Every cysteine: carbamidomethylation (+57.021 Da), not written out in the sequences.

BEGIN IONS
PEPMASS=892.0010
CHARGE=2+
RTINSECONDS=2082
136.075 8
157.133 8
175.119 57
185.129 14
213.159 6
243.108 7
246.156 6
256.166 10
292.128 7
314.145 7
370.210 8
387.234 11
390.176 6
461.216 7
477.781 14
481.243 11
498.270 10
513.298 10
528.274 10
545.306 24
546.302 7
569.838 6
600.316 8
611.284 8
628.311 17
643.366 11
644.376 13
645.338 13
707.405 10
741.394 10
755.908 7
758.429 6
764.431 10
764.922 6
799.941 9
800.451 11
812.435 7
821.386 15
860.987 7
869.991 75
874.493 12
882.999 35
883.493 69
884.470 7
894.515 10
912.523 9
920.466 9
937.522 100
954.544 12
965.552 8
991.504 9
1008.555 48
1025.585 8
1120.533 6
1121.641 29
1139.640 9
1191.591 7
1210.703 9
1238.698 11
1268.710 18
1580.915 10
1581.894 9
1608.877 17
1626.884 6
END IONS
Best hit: ALANQFLAPGRVPTTAR, near certain, 99%
PTMs: none
Formula: C79H131N25O22
Calculated monoisotopic mass: 1781.9901 Da
Precursor mass error: -1.5 ppm
Matched intensity: 72%
Measured neutral mass: 1781.987 Da
Order not fixed by the main ion series: A1-L2, P9-R11, P13-T15
Assigned peaks: a2 157.133 | y1 175.119 | b2 185.129 | internal NQ 243.108 | y2 246.156 | b3 256.166 | internal ANQ 314.145 | b4 370.210 | internal NQF 390.176 | internal ANQF 461.216 | y9^2 477.781 | b5-17 481.243 | b5 498.270 | y10^2 513.298 | y5-17 528.274 | y5 545.306 | y11^2 569.838 | b6-17 628.311 | y12^2 643.366 | y6 644.376 | b6 645.338 | y13^2 707.405 | b7-17 741.394 | y14-17^2 755.908 | b7 758.429 | y14^2 764.431 | y15^2 799.941 | b8-17 812.435 | precursor-18^2 882.999 | precursor-17^2 883.493 | y9-17 937.522 | y9 954.544 | y10-17 1008.555 | y10 1025.585 | b11-18 1121.641 | b11 1139.640 | a12 1210.703 | b12 1238.698 | y12-17 1268.710 | b16 1608.877

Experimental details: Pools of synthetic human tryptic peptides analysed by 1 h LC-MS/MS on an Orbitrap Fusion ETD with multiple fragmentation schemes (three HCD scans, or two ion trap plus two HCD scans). Conditions of this sample: run type: standard. Precursor fragmentation: HCD. These are synthetic peptides, not a digest.